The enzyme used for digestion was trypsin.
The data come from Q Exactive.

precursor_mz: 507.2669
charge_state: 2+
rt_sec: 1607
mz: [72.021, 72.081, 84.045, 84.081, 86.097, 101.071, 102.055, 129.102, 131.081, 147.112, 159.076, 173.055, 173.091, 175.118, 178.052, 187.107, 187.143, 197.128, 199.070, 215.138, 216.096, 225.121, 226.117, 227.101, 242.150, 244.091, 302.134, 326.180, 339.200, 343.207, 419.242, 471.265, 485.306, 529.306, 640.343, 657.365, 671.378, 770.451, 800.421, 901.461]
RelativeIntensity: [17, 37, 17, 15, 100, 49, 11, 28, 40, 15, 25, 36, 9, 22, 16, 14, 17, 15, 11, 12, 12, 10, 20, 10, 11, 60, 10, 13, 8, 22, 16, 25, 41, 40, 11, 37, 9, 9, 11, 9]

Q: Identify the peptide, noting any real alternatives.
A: {"DGALQSVPAR": "90%"}

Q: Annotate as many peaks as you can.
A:
imm. L/I	86.097
b3	244.091
imm. Q	101.071
y5	529.306
y6	657.365
imm. V	72.081
b2	173.055
y1	175.118
y3	343.207
imm. Q-NH3	84.045
VP internal	197.128
SV internal	187.107
y3-NH3	326.180
a3	216.096
y6-NH3	640.343
LQ internal	242.150
y7	770.451

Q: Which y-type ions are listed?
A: y1, y3, y5, y6 and y7.